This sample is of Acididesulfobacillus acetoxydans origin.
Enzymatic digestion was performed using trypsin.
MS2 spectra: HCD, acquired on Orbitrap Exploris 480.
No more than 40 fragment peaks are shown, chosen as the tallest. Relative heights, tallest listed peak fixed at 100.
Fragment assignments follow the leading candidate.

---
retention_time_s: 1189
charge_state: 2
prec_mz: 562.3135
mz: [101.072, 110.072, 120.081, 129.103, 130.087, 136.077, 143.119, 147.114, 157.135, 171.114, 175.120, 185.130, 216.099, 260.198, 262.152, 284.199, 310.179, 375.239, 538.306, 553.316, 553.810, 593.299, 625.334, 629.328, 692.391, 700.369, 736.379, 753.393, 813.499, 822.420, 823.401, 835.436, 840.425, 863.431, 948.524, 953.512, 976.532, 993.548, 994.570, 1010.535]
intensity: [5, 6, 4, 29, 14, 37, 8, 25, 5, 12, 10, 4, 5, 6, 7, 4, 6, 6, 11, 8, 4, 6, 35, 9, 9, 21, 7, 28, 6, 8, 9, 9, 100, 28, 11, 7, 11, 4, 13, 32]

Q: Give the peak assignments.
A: 175.120 (y1 +R), 262.152 (y2 +S), 375.239 (y3 +I), 538.306 (y4 +Y), 625.334 (y5 +S), 753.393 (y6 +Q), 840.425 (y7 +S), 953.512 (y8 +I), 1010.535 (y9 +G), 171.114 (b2 +LG), 284.199 (b3 +I), 822.420 (y7-H2O), 823.401 (y7-NH3), 143.119 (a2), 216.099 (internal SQ), 101.072 (imm(Q)), 136.077 (imm(Y))

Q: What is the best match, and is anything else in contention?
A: LGISQSYISR
Match probability: 99%

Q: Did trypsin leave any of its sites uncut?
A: Zero.

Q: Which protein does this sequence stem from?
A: RNA polymerase sigma factor (DEACI_0181, A0A8S0X6Y0), residues 220 to 229.

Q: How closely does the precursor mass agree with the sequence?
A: The error is +8.1 ppm, given a calculated m/z of 562.3089.